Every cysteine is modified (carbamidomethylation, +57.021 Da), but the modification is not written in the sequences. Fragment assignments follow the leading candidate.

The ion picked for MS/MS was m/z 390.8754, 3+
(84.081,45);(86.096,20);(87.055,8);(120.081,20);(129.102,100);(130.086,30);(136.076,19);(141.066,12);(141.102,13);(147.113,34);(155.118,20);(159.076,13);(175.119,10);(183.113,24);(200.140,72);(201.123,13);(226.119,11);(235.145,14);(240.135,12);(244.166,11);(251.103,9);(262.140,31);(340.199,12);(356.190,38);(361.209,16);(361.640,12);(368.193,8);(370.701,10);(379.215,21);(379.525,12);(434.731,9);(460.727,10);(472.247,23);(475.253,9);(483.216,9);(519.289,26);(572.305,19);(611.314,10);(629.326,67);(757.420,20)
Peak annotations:
immonium K-NH3 84.08
immonium L/I 86.10
a1 87.06
y1-H2O 129.10
y1-NH3 130.09
y1 147.11
a2 200.14
y2 262.14
y3 361.21
int GPNV 368.19
y7-NH3^2 370.70
y7^2 379.22
y8-H2O^2 434.73
y9^2 472.25
y4 475.25
y5 572.31
y6-H2O 611.31
y6 629.33
y7 757.42
Possible peptides:
1) NLGEKGPNVDK [confident, 99%]
Precursor mass error: +0.3 ppm
Share of listed intensity explained: 63%
Backbone bonds with an ion: 8 of 10
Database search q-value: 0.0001
Protein match: Transmembrane protein (KIW84_076746, A0A9D4VZ21)
Protein positions: 174-184
Observed mass: 1169.604 Da
Residues the ladder does not order: N1-L2, G3-E4

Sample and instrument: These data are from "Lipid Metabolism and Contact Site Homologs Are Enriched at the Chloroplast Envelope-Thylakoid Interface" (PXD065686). In terms of species, the sample is from Lathyrus oleraceus. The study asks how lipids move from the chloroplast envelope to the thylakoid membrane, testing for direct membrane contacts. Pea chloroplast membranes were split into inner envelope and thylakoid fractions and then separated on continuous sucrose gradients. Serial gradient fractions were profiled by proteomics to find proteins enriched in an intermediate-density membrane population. Recorded for this sample: material: chloroplast membrane fraction; extract: sucrose gradient membrane fraction, in-gel tryptic digest. enzyme=trypsin. What were the spectra measured on? Orbitrap Eclipse.